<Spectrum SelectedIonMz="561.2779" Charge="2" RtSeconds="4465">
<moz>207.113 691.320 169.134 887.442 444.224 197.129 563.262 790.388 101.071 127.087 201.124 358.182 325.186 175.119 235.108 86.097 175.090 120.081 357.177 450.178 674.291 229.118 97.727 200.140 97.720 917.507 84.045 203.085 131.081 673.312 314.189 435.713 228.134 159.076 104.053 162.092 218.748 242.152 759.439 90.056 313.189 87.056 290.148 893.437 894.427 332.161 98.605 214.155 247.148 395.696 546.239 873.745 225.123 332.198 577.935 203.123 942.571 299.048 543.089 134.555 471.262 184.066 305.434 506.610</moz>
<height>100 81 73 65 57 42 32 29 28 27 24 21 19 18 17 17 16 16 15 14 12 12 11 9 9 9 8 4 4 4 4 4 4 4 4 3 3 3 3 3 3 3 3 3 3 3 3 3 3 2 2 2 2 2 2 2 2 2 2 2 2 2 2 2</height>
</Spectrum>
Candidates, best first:
1) SFPVQIC[+57.0215]DR (very high)
Mods: carbamidomethylation on C7 | Molecular formula: C48H76N14O15S | Calculated mass: 1120.5335 Da | Error: +6.9 ppm | Matched intensity: 75% | Source protein: Malate dehydrogenase, cytoplasmic (NEMVEDRAFT_v1g185681, A7S4V3) | Residues: 286-294 | Species: Nematostella vectensis | Precursor neutral mass: 1120.541 Da | Specificity: one end was not made by the enzyme | Residues the ladder does not order: S1-F2
Explained peaks: 84.045 = immonium Q-NH3; 86.097 = immonium L/I; 101.071 = immonium Q; 120.081 = immonium F; 169.134 = internal-PV-CO; 175.119 = y1; 197.129 = internal-PV; 200.140 = internal-VQ-CO; 207.113 = a2; 214.155 = internal-QI-CO; 228.134 = internal-VQ; 235.108 = b2; 242.152 = internal-QI; 290.148 = y2; 325.186 = internal-PVQ; 332.161 = b3; 395.696 = y6^2; 435.713 = y7-NH3^2; 444.224 = y7^2; 450.178 = y3; 546.239 = y4-NH3; 563.262 = y4; 673.312 = y5-H2O; 674.291 = y5-NH3; 691.320 = y5; 790.388 = y6; 887.442 = y7

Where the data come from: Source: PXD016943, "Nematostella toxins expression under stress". Material from Nematostella vectensis was analysed. Conditions of this sample: material: whole polyps (3 females pooled); strain: North Carolina population; treatment: control (20 °C, normal conditions). The enzyme used for digestion was trypsin. Fragmentation by HCD; spectra measured on Q Exactive.